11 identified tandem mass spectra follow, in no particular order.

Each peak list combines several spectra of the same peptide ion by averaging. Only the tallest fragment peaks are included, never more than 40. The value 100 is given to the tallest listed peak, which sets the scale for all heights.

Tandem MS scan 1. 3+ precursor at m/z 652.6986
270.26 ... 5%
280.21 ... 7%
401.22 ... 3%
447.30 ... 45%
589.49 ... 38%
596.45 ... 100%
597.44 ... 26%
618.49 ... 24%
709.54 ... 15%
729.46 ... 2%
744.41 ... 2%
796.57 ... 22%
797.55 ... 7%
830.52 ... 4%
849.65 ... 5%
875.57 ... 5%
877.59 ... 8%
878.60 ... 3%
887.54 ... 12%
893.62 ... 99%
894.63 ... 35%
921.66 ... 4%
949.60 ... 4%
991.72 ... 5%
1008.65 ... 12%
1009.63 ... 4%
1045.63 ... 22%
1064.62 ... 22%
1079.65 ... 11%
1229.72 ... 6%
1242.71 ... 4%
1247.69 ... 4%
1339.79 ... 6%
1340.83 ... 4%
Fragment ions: y5 = 596.45, y6 = 709.54, y7 = 796.57, y8 = 893.62, y8^2 = 447.30, y9 = 1008.65, y10 = 1079.65, y11 = 1242.71, y12 = 1339.79, b2 = 270.26, b7 = 877.59, b11 = 1247.69, b13^2 = 729.46, y8-18 = 875.57, b9-18 = 1045.63, b11-18 = 1229.72, a5 = 589.49, a7 = 849.65, y5 M+1 = 597.44, y7 M+1 = 797.55, b7 M+1 = 878.60, y8 M+1 = 894.63, y9 M+1 = 1009.63, y12 M+1 = 1340.83
Ranking:
  RIHPLPYADPSLPVQPR [0.99]
PTMs: none
Formula: C90H142N26O23
Matched intensity: 85%

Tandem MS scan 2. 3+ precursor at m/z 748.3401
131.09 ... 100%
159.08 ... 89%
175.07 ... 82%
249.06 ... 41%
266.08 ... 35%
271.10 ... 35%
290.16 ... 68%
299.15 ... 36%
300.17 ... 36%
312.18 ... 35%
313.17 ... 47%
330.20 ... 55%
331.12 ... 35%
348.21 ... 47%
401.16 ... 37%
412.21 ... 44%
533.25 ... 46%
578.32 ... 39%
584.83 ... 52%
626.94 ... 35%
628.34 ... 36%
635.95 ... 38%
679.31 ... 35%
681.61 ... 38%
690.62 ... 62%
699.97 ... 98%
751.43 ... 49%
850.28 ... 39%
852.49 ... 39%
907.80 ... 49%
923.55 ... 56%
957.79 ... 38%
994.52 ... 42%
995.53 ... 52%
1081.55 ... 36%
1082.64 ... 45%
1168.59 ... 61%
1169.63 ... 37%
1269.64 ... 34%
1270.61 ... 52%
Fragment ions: y1 = 175.07, y2 = 290.16, y4 = 533.25, y6 = 751.43, y7 = 852.49, y8 = 923.55, y9 = 994.52, y10 = 1081.55, y11 = 1168.59, y11^2 = 584.83, y12 = 1269.64, y13^2 = 699.97, y16^2 = 850.28, y17^2 = 907.80, y18^2 = 957.79, b2 = 159.08, b4 = 330.20, b4-18 = 312.18, b4-17 = 313.17, b5-17 = 412.21, a2 = 131.09, y11 M+1 = 1169.63
Ranking:
  SAGNVDN(deam)SVETSSAATAFKDDR [0.95]
PTMs: deamidation on N7
Formula: C90H143N27O40
Matched intensity: 62%

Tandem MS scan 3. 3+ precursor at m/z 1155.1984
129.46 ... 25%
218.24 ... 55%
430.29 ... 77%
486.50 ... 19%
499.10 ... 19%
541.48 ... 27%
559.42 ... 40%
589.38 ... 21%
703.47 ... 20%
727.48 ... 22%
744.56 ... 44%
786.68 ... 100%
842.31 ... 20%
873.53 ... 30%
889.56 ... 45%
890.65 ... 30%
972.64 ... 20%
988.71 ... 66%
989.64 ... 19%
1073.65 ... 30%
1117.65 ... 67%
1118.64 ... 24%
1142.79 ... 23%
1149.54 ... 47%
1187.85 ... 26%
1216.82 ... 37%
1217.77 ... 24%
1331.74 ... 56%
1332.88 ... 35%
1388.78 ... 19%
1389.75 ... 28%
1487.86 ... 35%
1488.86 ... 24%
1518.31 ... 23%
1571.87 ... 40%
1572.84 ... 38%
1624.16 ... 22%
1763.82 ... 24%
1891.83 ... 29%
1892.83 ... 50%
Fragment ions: y2 = 218.24, y4 = 430.29, y5 = 559.42, y7 = 744.56, y8 = 873.53, y9 = 972.64, y10 = 1073.65, b5 = 589.38, b6 = 703.47, b8 = 889.56, b9 = 988.71, b10 = 1117.65, b11 = 1216.82, b12 = 1331.74, b13 = 1388.78, b17 = 1891.83, b30^2 = 1624.16, y7-17 = 727.48, b14 or y28^2 = 1487.86, parent-18^3 = 1149.54, b8 M+1 = 890.65, b9 M+1 = 989.64, b10 M+1 = 1118.64, b11 M+1 = 1217.77, b12 M+1 = 1332.88
Ranking:
  RYGIVNGEVEVDGVC(cam)DEPASEN(deam)TVEGKEPDAK [0.85]
  RYGIVN(deam)GEVEVDGVC(cam)DEPASENTVEGKEPDAK [0.10]
PTMs: carbamidomethylation on C15 and deamidation on N22
Formula: C144H227N39O58S
Matched intensity: 65%

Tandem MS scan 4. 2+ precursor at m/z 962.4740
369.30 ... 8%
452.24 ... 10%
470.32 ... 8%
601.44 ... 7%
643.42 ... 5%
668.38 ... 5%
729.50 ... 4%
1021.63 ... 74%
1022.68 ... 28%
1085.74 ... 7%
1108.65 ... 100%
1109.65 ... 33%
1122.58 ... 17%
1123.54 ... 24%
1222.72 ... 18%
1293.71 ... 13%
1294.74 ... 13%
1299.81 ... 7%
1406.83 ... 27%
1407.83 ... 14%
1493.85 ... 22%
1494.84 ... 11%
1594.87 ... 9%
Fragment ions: y9 = 1021.63, y10 = 1108.65, y13 = 1406.83, y14 = 1493.85, y15 = 1594.87, a11 = 1085.74, y9 M+1 = 1022.68, y10 M+1 = 1109.65, y13 M+1 = 1407.83, y14 M+1 = 1494.84
Ranking:
  SQNTSGQISPIASSDLYR [0.90]
PTMs: none
Formula: C80H130N24O31
Matched intensity: 70%

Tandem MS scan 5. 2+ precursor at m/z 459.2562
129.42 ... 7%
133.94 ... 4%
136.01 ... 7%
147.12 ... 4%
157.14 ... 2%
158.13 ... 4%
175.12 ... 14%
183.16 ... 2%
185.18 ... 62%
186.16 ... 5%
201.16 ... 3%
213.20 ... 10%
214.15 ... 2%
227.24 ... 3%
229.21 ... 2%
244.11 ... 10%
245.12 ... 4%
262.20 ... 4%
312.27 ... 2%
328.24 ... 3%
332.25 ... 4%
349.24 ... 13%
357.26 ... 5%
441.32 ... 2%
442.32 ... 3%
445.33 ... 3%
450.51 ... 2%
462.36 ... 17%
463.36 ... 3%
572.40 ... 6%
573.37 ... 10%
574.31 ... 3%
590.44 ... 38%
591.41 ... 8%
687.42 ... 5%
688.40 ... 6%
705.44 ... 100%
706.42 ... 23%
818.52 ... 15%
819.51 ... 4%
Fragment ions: y1 = 175.12, y2 = 262.20, y3 = 349.24, y4 = 462.36, y5 = 590.44, y6 = 705.44, y7 = 818.52, b2 = 213.20, b3 = 328.24, y1-18 = 157.14, y1-17 = 158.13, y2-18 = 244.11, y3-17 = 332.25, y4-17 = 445.33, y5-18 = 572.40, y5-17 = 573.37, y6-18 = 687.42, y6-17 = 688.40, a2 = 185.18, y4 M+1 = 463.36, y5-17 M+1 = 574.31, y5 M+1 = 591.41, y6 M+1 = 706.42, y7 M+1 = 819.51
Ranking:
  VIDQLSSR [0.99]
PTMs: none
Formula: C38H68N12O14
Matched intensity: 86%

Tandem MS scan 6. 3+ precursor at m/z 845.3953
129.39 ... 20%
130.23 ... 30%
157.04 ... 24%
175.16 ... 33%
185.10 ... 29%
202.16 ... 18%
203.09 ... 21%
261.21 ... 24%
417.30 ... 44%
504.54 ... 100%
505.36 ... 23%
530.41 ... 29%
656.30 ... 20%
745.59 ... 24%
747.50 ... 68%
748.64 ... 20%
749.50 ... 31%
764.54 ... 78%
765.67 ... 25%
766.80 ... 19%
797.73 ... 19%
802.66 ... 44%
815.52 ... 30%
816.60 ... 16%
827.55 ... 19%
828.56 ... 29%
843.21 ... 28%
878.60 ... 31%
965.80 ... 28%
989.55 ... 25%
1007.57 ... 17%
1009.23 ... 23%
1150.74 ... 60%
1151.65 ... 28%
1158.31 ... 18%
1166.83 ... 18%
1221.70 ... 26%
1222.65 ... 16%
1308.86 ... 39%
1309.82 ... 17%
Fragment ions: y2 = 261.21, y4 = 417.30, y5 = 530.41, y7 = 764.54, y8 = 878.60, y11 = 1150.74, y12 = 1221.70, y13 = 1308.86, y15^3 = 504.54, y17^2 = 843.21, y20^2 = 965.80, y21^2 = 1009.23, y23^3 = 749.50, y24^2 = 1166.83, b2 = 203.09, y1-17 = 130.23, y9-17 = 989.55, b2-18 = 185.10, b11-17 = 1007.57, a2 = 175.16, y7 M+1 = 765.67, y11 M+1 = 1151.65, y12 M+1 = 1222.65, y13 M+1 = 1309.82
Ranking:
  TTSNNSSSASSTTSAGSQNPHLGVNK [0.90]
PTMs: none
Formula: C99H164N34O44
Matched intensity: 66%

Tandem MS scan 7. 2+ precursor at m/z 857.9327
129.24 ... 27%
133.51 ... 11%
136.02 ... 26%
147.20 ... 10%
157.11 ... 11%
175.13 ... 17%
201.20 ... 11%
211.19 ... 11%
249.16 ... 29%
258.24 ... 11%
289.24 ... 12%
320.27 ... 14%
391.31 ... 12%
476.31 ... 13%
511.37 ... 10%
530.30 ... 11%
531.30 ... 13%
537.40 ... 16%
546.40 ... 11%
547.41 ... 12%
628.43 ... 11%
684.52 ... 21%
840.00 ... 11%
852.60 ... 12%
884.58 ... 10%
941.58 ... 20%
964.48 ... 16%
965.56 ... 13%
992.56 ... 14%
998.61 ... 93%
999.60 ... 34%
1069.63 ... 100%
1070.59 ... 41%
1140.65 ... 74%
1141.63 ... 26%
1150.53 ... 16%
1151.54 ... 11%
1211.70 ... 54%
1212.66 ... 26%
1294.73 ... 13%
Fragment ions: y1 = 175.13, y3 = 289.24, y5 = 537.40, y6 = 684.52, y8 = 884.58, y9 = 941.58, y10 = 998.61, y11 = 1069.63, y12 = 1140.65, y13 = 1211.70, b2 = 157.11, b7-18 = 628.43, a2 = 129.24, a5 = 476.31, a6 = 547.41, y10 M+1 = 999.60, y11 M+1 = 1070.59, y12 M+1 = 1141.63, y13 M+1 = 1212.66
Ranking:
  VGVTM(ox)AAAGGTVFTFGGR [0.99]
PTMs: oxidation on M5
Formula: C75H119N21O23S
Matched intensity: 68%

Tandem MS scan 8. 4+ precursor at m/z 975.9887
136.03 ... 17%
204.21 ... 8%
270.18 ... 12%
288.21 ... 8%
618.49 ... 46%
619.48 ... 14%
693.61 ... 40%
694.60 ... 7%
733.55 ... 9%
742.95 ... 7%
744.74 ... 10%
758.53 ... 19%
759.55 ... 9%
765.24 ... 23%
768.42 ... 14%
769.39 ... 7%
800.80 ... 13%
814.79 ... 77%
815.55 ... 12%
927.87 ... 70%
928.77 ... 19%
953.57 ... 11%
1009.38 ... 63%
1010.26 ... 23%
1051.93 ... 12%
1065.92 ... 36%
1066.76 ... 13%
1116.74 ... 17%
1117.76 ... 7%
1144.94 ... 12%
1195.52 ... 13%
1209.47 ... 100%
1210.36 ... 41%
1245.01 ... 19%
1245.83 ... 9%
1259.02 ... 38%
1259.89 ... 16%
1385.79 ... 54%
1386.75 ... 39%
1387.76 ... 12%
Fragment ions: y2 = 204.21, y6 = 618.49, y7 = 733.55, y9 = 953.57, y10 = 1116.74, y13 = 1385.79, y13^2 = 693.61, y14^2 = 742.95, b2 = 270.18, b6 = 758.53, b13^2 = 765.24, b14^2 = 814.79, b16^2 = 927.87, b17^2 = 1009.38, b18^2 = 1065.92, b19^3 = 744.74, b20^2 = 1144.94, b21^2 = 1209.47, b22^2 = 1259.02, y6 M+1 = 619.48, b6 M+1 = 759.55, y10 M+1 = 1117.76, y13 M+1 = 1386.75
Ranking:
  RIYLPDGLLDRSEVPEYLTGEVPGDYGYDPFGLGK [0.99]
PTMs: none
Formula: C179H266N42O56
Matched intensity: 74%

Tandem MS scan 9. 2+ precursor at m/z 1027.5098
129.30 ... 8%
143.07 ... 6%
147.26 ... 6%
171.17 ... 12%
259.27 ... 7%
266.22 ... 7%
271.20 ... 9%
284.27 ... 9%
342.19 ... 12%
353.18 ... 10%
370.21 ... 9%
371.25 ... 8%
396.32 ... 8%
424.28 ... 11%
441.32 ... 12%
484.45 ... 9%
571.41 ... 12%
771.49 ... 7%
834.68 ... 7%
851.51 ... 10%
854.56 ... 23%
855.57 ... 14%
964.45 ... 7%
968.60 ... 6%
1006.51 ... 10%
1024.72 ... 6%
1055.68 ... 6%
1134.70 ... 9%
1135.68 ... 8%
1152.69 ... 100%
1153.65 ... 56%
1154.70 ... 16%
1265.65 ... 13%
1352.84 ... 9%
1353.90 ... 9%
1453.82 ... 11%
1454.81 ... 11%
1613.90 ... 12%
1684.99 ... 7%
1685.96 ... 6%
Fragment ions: y1 = 147.26, y2 = 284.27, y4 = 484.45, y5 = 571.41, y7 = 854.56, y8 = 968.60, y9 = 1055.68, y10 = 1152.69, y11 = 1265.65, y12 = 1352.84, y13 = 1453.82, y14 = 1613.90, y15 = 1684.99, b2 = 171.17, b4 = 370.21, b5 = 441.32, y1-18 = 129.30, y2-18 = 266.22, y10-18 = 1134.70, b4-17 = 353.18, b5-17 = 424.28, b8-18 = 771.49, a2 = 143.07, a4 = 342.19, y7 M+1 = 855.57, y10 M+1 = 1153.65, y12 M+1 = 1353.90, y13 M+1 = 1454.81, y15 M+1 = 1685.96
Ranking:
  VAAQAC(cam)TSIPSNPWSSIHK [0.99]
PTMs: carbamidomethylation on C6
Formula: C89H140N26O28S
Matched intensity: 82%

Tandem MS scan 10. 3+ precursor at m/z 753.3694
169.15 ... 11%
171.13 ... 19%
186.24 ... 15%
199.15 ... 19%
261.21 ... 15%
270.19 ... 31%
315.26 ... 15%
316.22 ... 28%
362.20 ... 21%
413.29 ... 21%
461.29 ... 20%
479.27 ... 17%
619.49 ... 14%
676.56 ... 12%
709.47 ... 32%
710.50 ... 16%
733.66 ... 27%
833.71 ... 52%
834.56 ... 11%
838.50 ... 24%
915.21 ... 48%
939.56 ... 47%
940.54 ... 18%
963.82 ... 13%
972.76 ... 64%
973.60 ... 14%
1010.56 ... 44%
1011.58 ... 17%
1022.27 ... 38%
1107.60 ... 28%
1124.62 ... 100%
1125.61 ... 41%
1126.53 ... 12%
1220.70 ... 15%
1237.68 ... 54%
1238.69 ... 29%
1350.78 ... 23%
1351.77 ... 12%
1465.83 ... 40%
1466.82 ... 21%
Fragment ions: y2 = 261.21, y5 = 709.47, y6 = 838.50, y7 = 939.56, y8 = 1010.56, y9 = 1124.62, y10 = 1237.68, y10^2 = 619.49, y11 = 1350.78, y12 = 1465.83, y12^2 = 733.66, y14^2 = 833.71, y15^2 = 915.21, y16^2 = 972.76, y17^2 = 1022.27, b3 = 315.26, y9-17 = 1107.60, b2-17 = 199.15, b4-17 = 413.29, y10-17 or a11 = 1220.70, y5 M+1 = 710.50, y7 M+1 = 940.54, y8 M+1 = 1011.58, y9 M+1 = 1125.61, y10 M+1 = 1238.69, y11 M+1 = 1351.77, y12 M+1 = 1466.82
Ranking:
  TNVDYTVDLLNATEYRENK [0.99]
PTMs: none
Formula: C97H152N26O36
Matched intensity: 80%

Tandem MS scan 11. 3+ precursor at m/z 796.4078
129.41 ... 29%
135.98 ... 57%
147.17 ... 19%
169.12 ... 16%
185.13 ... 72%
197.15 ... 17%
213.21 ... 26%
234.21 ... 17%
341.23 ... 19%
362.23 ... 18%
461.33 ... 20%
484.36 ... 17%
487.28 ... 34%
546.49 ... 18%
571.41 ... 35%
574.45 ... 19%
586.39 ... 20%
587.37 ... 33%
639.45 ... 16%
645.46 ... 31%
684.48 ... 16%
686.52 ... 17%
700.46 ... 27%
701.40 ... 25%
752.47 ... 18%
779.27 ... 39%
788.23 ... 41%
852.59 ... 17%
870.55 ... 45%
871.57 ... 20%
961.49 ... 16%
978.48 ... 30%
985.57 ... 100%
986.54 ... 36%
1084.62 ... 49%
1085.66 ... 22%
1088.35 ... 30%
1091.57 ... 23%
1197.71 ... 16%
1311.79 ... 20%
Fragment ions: y1 = 147.17, y2 = 234.21, y6 = 700.46, y8 = 870.55, y9 = 985.57, y10 = 1084.62, y11 = 1197.71, y12 = 1311.79, y20^2 = 1088.35, b2 = 213.21, b7 = 684.48, b15^2 = 788.23, b15-18^2 = 779.27, a2 = 185.13, y4 or b5 = 484.36, y5 or b6 = 571.41, y15^2 or y8-18 = 852.59, Imm-Y = 135.98, y8 M+1 = 871.57, y9 M+1 = 986.54, y10 M+1 = 1085.66
Ranking:
  VIPSSSIDNYNLVDGLESHISK [0.99]
PTMs: none
Formula: C104H167N27O37
Matched intensity: 63%

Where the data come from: The sample material stems from Zea mays. Fragmented using HCD. Fragments were measured at unit resolution, so match them within 0.5 m/z.